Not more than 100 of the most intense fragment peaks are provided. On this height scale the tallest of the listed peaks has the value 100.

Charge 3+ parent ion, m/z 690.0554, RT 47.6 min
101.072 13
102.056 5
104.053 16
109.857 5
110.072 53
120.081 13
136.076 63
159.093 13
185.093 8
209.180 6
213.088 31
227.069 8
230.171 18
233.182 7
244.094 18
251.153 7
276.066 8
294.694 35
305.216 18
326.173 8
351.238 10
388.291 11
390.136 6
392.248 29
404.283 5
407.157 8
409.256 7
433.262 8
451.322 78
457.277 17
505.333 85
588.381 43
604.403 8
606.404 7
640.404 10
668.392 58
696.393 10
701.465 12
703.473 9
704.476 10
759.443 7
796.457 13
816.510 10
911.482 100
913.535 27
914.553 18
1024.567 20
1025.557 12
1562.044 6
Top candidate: [TMTpro]-SLYQDLMPDLHK[TMTpro]
Conf.: almost certain
Mods: a TMTpro tag on the N-terminus and a TMTpro tag on K12
Molecular formula: C81[13C]14H152N18[15N]4O26S
Protein match: GTPase-activating Rap/Ran-GAP domain-like protein 3 (Garnl3, Q3V0G7)
Observed mass: 2067.144 Da
Assigned peaks:
mz,ion
451.322,y1 +K[TMTpro]
588.381,y2 +H
294.694,y2++
701.465,y3 +L
351.238,y3++
457.277,y5++ +PD
392.248,b1 +[TMTpro]-S
505.333,b2 +L
668.392,b3 +Y
796.457,b4 +Q
911.482,b5 +D
1024.567,b6 +L
640.404,a3
185.093,internal PD-CO
213.088,internal PD
244.094,internal QD
251.153,internal LH
326.173,internal PDL
407.157,internal YQD
101.072,Q immonium
104.053,M immonium
110.072,H immonium
136.076,Y immonium
305.216,whole tag

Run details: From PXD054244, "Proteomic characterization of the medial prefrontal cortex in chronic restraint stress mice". The sample analysed here came from Mus musculus. Recorded for this sample: material: medial prefrontal cortex. The proteins had been digested by trypsin. The measurements were made on Orbitrap Fusion Lumos.